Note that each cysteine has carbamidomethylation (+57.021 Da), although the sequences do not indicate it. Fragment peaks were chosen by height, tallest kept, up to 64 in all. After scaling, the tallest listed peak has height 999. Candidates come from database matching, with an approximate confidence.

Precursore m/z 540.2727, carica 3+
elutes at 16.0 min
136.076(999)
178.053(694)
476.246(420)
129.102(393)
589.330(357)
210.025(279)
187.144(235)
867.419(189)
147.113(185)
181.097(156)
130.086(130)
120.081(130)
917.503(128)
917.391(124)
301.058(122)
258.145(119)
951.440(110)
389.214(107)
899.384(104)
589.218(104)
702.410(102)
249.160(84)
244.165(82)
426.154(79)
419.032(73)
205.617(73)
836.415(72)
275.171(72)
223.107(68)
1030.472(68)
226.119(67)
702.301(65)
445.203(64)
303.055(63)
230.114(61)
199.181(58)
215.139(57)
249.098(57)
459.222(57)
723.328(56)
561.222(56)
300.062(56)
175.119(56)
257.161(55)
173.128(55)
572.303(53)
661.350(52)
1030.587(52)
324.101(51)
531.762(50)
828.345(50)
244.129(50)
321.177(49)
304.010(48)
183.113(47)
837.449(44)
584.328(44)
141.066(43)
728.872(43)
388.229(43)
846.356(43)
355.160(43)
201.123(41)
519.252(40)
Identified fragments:
147.11  y1+ +K
275.17  y2+ +Q
389.21  y3+ +N
476.25  y4+ +S
589.33  y5+ +L
702.41  y6+ +L
917.50  y9+ +GSA
1030.59  y10+ +L
584.33  y11++ +H
324.10  b2+ +YC
589.22  b4+ +QH
702.30  b5+ +L
846.36  b7+ +GS
917.39  b8+ +A
1030.47  b9+ +L
129.10  y1-H2O+
130.09  y1-NH3+
257.16  y2-H2O+
258.15  y2-NH3+
459.22  y4-NH3+
230.11  y4-NH3++
572.30  y5-NH3+
828.35  b7-H2O+
899.38  b8-H2O+
561.22  a4+
173.13  int. LS-CO
183.11  int. LS-H2O
201.12  int. LS
426.15  int. CQH
136.08  imm. Y
Ranking:
* YCQHLGSALLSNQK - 99%
Mods: only the fixed ones | Calculated monoisotopic mass: 1617.7933 Da | Share of listed intensity explained: 55% | Cleavages seen: 11 of 13 | Species: Homo sapiens

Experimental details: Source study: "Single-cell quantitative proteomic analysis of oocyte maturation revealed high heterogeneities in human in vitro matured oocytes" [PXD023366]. The sample under study is from Homo sapiens. Sample details: material: oocyte (single cell); time: metaphase II; treatment: in vitro maturation. Proteolytic enzyme: trypsin. The spectra come from Q Exactive HF, and fragmentation was by HCD.